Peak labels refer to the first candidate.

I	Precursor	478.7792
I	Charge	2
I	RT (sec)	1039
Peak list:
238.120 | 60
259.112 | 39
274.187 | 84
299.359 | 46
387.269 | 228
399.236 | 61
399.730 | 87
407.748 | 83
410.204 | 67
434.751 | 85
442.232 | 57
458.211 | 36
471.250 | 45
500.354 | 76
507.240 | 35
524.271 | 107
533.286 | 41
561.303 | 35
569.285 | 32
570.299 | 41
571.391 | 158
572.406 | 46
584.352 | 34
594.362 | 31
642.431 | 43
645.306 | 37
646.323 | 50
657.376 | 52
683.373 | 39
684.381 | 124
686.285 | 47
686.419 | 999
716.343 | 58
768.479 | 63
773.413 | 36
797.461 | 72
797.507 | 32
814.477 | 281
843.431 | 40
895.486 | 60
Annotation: 686.419 y6, 814.477 y7, 387.269 y3, 571.391 y5, 434.751 y8-NH3 2+, 274.187 y2, 500.354 y4, 683.373 b7
Best candidate: AAQDALLVR, secure, 99%
Mods: none
Precursor error: -1.3 ppm
Backbone bonds with an ion: 6 of 8
Precursor neutral mass: 955.544 Da

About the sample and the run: The sample is from Nicotiana benthamiana. Recorded for this sample: material: leaf; treatment: TurboID-EYFP-p14 (bait); extract: streptavidin enrichment of biotinylated proteins; dose: 200 µM biotin; time: 40 h post-infiltration plus 6 h biotin; method: timsTOF Pro 2, DDA. The enzyme used for digestion was trypsin.